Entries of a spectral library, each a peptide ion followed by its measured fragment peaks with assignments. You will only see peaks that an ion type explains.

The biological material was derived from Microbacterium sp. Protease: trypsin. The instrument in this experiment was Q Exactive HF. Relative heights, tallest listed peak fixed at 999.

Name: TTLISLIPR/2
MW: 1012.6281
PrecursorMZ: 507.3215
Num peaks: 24
74.061 44 a1
86.097 999 immonium L/I
112.087 27 immonium R-NH3
129.113 14 immonium R
175.105 198 a2
175.120 75 y1
185.092 319 b2-H2O
187.144 61 internal-TL-CO
199.181 167 internal-LI-CO
201.123 43 internal-IS
203.102 231 b2
215.138 44 internal-TL
227.176 60 internal-LI
255.145 146 y2-NH3
272.171 152 y2
296.197 17 internal-LIS-H2O
298.176 381 b3-H2O
314.208 41 internal-LIS
316.184 83 b3
385.255 73 y3
498.341 108 y4
585.371 767 y5
698.455 413 y6
811.540 306 y7
Estimated confidence: 99%

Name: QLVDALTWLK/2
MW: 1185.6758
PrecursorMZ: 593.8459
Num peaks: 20
84.081 153 immonium K-NH3
86.097 604 immonium L/I
101.071 148 a1
129.103 202 y1-H2O
130.086 188 y1-NH3
147.113 427 y1
159.092 483 immonium W
214.155 999 a2
215.104 186 internal-VD
224.140 530 b2-H2O
225.124 129 b2-NH3
242.150 201 b2
260.197 195 y2
446.276 337 y3
547.326 390 y4
660.413 120 y5
723.404 124 b7-H2O
731.444 502 y6
846.480 646 y7
945.546 509 y8
Estimated confidence: 99%

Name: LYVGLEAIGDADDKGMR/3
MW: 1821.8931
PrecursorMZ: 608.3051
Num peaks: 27
129.102 73 internal-VG-CO
136.076 999 immonium Y
143.118 195 internal-GL-CO
157.097 40 internal-VG
171.113 283 internal-GL
173.092 23 internal-EA-CO
175.120 91 y1
201.086 96 internal-EA
215.139 37 internal-LE-CO
243.134 82 internal-LE
249.160 817 a2
270.181 58 internal-VGL
277.154 416 b2
300.156 121 internal-GLE
314.171 50 internal-LEA
320.160 51 internal-YVG
363.182 58 y3
371.190 206 internal-GLEA
491.276 177 y4
606.304 92 y5
721.329 45 y6
792.364 140 y7
907.393 94 y8
964.416 639 y9
1077.493 210 y10
1148.540 173 y11
1277.573 43 y12
Estimated confidence: 99%